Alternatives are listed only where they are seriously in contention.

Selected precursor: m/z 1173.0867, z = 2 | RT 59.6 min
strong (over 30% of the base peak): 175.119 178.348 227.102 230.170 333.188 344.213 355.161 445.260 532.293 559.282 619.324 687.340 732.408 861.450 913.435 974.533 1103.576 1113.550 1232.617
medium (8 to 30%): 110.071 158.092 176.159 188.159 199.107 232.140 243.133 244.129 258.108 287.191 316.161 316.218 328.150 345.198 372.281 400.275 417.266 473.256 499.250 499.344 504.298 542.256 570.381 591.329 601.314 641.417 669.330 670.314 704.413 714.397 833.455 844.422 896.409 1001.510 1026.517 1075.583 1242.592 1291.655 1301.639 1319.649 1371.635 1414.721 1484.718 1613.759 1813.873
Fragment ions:
b6+	861.45
cleaved tag	230.17
y8+	913.44
b4+	619.32
b1+	344.21
y5+	559.28
y3+	333.19
internal-PEQ	355.16
internal-PE	227.10
y1+	175.12
b8+	1103.58
b3+	532.29
y6+	687.34
b7+	974.53
b5+	732.41
y10+	1113.55
b9+	1232.62
b2+	445.26
a5+	704.41
b10+	1319.65
y5-NH3+	542.26
y13+	1484.72
y11+	1242.59
a4+	591.33
b10-H2O+	1301.64
a6+	833.46
a2+	417.27
y12+	1371.64
a1+	316.22
b4-H2O+	601.31
y1-NH3+	158.09
internal-PE-CO	199.11
y14+	1613.76
y6-NH3+	670.31
y9+	1026.52
y6-H2O+	669.33
y2+	232.14
a3+	504.30
y3-NH3+	316.16
y8-NH3+	896.41
internal-PET	328.15
y16+	1813.87
b5-H2O+	714.40
internal-LE	243.13
a10+	1291.66
b6-NH3+	844.42
internal-EQ	258.11
b11-H2O+	1414.72
a8+	1075.58
First choice: (+229.16)-NTSSLELEESLPEQPETGR
Match probability: 99%
Alternatives: nothing close
Mass error: -0.4 ppm
Intensity explained: 84%
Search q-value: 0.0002
Neutral mass: 2344.159 Da
Stretches of unproven order: P12-E13, P15-E16

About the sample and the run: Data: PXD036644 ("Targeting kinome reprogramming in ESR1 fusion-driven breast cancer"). The study's record names Homo sapiens and Mus musculus. Recorded for this sample: material: patient-derived xenograft tumor; clinical group: ER-positive breast cancer; fraction: 05. Digestion: trypsin. Precursors were fragmented using HCD; instrument: LTQ Orbitrap.